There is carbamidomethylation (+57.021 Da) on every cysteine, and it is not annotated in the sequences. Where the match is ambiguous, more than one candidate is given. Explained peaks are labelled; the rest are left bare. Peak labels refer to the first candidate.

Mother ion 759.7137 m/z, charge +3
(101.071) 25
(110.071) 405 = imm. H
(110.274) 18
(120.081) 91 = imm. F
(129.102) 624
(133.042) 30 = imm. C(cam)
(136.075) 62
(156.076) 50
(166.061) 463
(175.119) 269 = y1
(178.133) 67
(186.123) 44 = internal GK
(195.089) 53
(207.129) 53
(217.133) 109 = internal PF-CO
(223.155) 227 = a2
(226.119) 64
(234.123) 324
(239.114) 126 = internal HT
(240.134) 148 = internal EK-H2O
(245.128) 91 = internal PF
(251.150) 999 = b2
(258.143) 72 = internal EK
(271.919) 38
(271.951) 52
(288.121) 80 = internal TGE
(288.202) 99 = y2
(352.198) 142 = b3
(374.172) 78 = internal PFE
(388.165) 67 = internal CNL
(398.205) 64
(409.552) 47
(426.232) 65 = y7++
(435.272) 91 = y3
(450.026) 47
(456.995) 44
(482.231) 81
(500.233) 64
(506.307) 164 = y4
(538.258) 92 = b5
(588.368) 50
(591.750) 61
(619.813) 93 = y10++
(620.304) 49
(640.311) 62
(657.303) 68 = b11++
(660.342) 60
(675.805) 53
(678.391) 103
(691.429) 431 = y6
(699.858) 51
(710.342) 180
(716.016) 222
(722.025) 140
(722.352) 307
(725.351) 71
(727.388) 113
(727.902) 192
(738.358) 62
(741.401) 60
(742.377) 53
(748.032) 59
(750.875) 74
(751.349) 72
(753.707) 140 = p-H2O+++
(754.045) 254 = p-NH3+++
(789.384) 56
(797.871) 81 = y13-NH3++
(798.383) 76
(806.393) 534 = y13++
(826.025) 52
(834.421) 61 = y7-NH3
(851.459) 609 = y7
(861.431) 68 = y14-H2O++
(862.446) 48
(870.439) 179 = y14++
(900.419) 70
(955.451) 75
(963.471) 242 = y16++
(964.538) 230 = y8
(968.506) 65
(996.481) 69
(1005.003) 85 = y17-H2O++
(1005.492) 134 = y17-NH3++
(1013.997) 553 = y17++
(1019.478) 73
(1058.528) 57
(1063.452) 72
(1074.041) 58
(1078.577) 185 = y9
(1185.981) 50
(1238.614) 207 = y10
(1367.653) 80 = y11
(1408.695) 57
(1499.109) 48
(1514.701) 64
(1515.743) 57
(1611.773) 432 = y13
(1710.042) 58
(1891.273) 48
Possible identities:
1) IHTGEKPFECNLCGKAFIR (high)
Modifications: only the fixed ones | Molecular formula: C100H157N29O28S2 | Precursor mass error: -0.1 ppm | Explained intensity: 60% | Neutral mass: 2276.119 Da

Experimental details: Fragmentation was carried out by HCD. The peptides are synthetic standards.